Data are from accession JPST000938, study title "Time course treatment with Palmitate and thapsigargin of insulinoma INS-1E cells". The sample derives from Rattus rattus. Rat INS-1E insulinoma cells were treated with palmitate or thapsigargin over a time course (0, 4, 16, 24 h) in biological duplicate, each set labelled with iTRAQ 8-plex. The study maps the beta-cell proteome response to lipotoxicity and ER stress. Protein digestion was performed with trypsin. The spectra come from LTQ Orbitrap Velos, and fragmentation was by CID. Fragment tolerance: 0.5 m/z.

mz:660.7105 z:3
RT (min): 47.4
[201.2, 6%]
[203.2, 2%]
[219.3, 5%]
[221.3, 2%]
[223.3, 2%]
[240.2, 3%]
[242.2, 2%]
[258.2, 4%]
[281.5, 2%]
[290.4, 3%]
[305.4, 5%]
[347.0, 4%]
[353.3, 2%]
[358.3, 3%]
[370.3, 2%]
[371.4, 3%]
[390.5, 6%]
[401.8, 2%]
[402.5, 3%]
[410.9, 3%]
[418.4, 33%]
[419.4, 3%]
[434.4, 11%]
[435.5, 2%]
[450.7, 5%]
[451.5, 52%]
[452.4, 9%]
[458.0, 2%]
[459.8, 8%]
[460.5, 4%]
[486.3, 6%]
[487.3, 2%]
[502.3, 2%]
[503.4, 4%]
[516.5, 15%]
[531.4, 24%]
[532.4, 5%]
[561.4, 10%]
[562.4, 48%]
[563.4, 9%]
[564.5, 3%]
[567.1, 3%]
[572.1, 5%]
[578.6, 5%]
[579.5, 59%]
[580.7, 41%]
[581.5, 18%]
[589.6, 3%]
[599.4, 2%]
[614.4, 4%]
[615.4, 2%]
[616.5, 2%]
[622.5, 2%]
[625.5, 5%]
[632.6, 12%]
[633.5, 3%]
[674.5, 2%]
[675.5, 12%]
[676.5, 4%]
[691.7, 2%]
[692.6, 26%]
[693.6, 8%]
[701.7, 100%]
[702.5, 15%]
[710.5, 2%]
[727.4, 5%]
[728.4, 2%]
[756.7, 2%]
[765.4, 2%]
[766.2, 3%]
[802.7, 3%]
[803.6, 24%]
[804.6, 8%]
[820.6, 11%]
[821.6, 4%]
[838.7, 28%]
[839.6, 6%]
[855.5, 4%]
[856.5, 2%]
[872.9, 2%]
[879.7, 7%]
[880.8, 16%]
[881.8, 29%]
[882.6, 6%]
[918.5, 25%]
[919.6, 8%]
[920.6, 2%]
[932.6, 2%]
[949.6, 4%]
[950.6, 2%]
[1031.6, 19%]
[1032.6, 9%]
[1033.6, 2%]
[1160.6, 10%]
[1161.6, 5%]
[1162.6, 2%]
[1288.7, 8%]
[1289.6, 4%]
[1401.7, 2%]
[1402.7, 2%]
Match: [iTRAQ8plex]-EQLQDLEQLQK[iTRAQ8plex], 0.99
Theoretical neutral mass: 1979.1149 Da
Error: -2.6 ppm
Explained intensity: 56%
Precursor neutral mass: 1979.110 Da
Explained peaks:
m/z 701.7: b(9)^2
m/z 579.5: y(2)
m/z 451.5: y(1)
m/z 562.4: b(2)
m/z 692.6: y(3)
m/z 918.5: b(5)
m/z 803.6: b(4)
m/z 1031.6: b(6)
m/z 516.5: b(6)^2
m/z 675.5: b(3)
m/z 434.4: b(1) or y(1)-NH3
m/z 820.6: y(4)
m/z 561.4: y(2)-H2O
m/z 1160.6: b(7)
m/z 1032.6: b(6) 13C
m/z 563.4: b(2) 13C
m/z 452.4: y(1) 13C
m/z 459.8: b(5)^2
m/z 919.6: b(5) 13C
m/z 693.6: y(3) 13C
m/z 1288.7: b(8)
m/z 804.6: b(4) 13C
m/z 1161.6: b(7) 13C
m/z 821.6: y(4) 13C
m/z 1289.6: b(8) 13C
m/z 949.6: y(5)
m/z 676.5: b(3) 13C
m/z 589.6: y(7)^2
m/z 410.9: y(4)^2
m/z 950.6: y(5) 13C